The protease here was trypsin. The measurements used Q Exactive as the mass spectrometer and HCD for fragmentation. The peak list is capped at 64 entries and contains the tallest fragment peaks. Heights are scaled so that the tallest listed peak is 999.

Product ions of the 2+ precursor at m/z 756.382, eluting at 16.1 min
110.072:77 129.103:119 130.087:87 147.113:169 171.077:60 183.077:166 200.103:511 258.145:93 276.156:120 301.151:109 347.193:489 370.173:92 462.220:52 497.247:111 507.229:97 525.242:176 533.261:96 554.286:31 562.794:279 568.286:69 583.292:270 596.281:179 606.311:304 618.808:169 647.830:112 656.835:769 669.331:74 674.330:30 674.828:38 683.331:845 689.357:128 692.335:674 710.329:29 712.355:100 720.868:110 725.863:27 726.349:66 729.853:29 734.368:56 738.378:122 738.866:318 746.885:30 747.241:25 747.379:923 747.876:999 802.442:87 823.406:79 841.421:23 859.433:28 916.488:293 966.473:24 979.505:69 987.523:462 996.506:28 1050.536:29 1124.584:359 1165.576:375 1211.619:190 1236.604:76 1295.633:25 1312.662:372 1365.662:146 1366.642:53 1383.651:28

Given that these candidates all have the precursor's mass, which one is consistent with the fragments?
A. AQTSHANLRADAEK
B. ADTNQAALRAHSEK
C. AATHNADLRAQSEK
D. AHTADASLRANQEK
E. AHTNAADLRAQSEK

Chosen: A (AQTSHANLRADAEK). b and y ions with a match: 30 for A, 7 for B, 7 for C, 7 for D and 7 for E.

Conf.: confident, 99%
Assignments:
  110.072 Imm-H
  129.103 y1-H2O
  130.087 y1-NH3
  147.113 y1
  183.077 b2-NH3
  200.103 b2
  258.145 y2-H2O
  276.156 y2
  301.151 b3
  347.193 y3
  370.173 b4-H2O
  462.220 y4
  497.247 a5
  507.229 b5-H2O
  525.242 b5
  533.261 y5
  554.286 y10-NH3(2+)
  562.794 y10(2+)
  568.286 a6
  583.292 b11(2+)
  596.281 b6
  606.311 y11(2+)
  618.808 b12(2+)
  647.830 y12-H2O(2+)
  656.835 y12(2+)
  674.330 b13-H2O(2+)
  674.828 b13-H2O(2+) isotope
  683.331 b13(2+)
  689.357 y6
  710.329 b7
  712.355 y13-NH3(2+)
  720.868 y13(2+)
  747.379 precursor-H2O(2+)
  747.876 precursor-NH3(2+)
  802.442 y7
  823.406 b8
  916.488 y8
  979.505 b9
  987.523 y9
  1050.536 b10
  1124.584 y10
  1165.576 b11
  1211.619 y11
  1236.604 b12
  1295.633 y12-NH3
  1312.662 y12
  1365.662 b13